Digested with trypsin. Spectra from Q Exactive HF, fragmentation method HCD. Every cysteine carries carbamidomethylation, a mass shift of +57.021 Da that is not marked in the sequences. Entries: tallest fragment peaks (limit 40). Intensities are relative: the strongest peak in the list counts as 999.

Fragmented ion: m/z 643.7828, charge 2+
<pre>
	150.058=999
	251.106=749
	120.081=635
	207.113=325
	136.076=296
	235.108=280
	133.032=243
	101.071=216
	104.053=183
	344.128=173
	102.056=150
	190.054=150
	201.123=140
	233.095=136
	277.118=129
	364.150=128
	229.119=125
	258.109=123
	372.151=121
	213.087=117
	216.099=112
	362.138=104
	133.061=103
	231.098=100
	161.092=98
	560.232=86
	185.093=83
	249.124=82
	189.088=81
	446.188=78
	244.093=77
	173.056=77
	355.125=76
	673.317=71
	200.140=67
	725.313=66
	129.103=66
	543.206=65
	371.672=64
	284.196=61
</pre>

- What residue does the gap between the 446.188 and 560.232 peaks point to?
  The match is asparagine (N): gap 114.044, residue mass 114.043.

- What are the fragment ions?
  - imm Q, 101.071
- imm E, 102.056
- imm M, 104.053
- imm F, 120.081
- y1+, 150.058
- a2+, 161.092
- b2+, 189.088
- int. IS, 201.123
- int. SF-CO, 207.113
- int. ET-H2O, 213.087
- int. SQ, 216.099
- int. ET, 231.098
- y2-H2O+, 233.095
- int. SF, 235.108
- int. EN, 244.093
- int. FE-CO, 249.124
- y2+, 251.106
- int. QE, 258.109
- int. FE, 277.118
- y3-H2O+, 362.138
- int. SFE, 364.150
- int. QEN, 372.151
- b4+, 446.188
- b5-NH3+, 543.206
- b5+, 560.232
- b6+, 673.317

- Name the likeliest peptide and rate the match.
  TSQENISFETM
Confidence in the match: 99%

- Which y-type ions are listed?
  y1 and y2.